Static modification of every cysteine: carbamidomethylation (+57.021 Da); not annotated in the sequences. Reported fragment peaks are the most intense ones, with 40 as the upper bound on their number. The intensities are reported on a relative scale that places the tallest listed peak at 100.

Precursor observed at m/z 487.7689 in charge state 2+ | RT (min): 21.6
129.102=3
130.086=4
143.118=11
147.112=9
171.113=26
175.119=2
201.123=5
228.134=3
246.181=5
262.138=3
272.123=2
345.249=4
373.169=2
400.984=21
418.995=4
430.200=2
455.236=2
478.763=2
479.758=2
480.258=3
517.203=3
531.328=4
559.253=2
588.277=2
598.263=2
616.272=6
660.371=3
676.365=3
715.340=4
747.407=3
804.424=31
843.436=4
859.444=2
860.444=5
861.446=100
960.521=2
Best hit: IGGSEWVVK
How sure: 99%
Elemental formula: C45H71N11O13
Explained intensity: 73%
Neutral mass: 973.523 Da
Fragment annotation: 147.112 y1; 246.181 y2; 345.249 y3; 531.328 y4; 660.371 y5; 747.407 y6; 804.424 y7; 861.446 y8; 171.113 b2; 228.134 b3; 129.102 y1-H2O; 130.086 y1-NH3; 843.436 y8-H2O; 143.118 a2; 478.763 parent-H2O++

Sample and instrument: Recorded for this sample: material: biological traces on historical clothing; extract: SDS-PAGE single band, trypsin digest. Digestion of the proteins employed trypsin. MS instrument: Orbitrap Astral.